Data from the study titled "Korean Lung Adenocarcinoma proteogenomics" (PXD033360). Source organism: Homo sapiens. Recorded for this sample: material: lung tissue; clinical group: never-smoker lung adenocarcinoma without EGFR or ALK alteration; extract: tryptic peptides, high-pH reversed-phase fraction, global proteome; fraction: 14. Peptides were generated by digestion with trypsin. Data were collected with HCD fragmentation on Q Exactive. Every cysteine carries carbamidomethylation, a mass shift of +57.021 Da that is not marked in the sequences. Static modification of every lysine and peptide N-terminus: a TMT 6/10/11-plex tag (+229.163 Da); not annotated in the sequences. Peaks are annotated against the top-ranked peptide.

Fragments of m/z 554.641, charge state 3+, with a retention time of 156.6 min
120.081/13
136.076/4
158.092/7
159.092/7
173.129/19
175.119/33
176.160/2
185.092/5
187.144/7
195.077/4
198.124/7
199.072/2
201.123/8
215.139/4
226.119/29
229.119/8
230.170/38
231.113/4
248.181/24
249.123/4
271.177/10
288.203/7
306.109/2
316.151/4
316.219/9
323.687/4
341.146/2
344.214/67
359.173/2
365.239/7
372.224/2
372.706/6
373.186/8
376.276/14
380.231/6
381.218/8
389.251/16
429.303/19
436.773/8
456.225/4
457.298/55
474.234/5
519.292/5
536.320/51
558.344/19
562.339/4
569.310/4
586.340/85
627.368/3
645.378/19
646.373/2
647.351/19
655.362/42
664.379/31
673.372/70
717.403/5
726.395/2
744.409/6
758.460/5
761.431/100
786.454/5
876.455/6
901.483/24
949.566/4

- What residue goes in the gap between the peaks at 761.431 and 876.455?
  The observed gap, 115.024, agrees with the residue mass of aspartate (D), 115.027.

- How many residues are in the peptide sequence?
  12 residues long.

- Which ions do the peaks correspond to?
  175.119 y1 | 288.203 y2 | 389.251 y3 | 536.320 y4 | 664.379 y5 | 761.431 y6 | 381.218 y6 2+ | 876.455 y7 | 344.214 b1 | 457.298 b2 | 586.340 b3 | 673.372 b4 | 786.454 b5 | 901.483 b6 | 158.092 y1-NH3 | 271.177 y2-NH3 | 372.224 y3-NH3 | 519.292 y4-NH3 | 646.373 y5-H2O | 647.351 y5-NH3 | 323.687 y5-H2O 2+ | 744.409 y6-NH3 | 372.706 y6-NH3 2+ | 569.310 b3-NH3 | 655.362 b4-H2O | 316.219 a1 | 429.303 a2 | 558.344 a3 | 645.378 a4 | 758.460 a5 | 173.129 int(SI-CO) | 187.144 int(TI-CO) | 198.124 int(PQ-CO) | 201.123 int(SI) | 215.139 int(TI) | 226.119 int(PQ) | 229.119 int(ID) | 231.113 int(FT-H2O) | 249.123 int(FT) | 316.151 int(SID) | 341.146 int(DPQ) | 373.186 int(PQF) | 474.234 int(PQFT) | 120.081 F immonium | 230.170 whole tag

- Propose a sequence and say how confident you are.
  NLESIDPQFTIR
How sure: 0.99

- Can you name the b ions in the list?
  b1, b2, b3, b4, b5 and b6.

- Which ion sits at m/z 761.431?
  Ion: y6. m/z: 761.431. Corresponds to the last 6 residues (PQFTIR), charge 1+.

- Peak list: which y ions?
  y1, y2, y3, y4, y5, y6 and y7.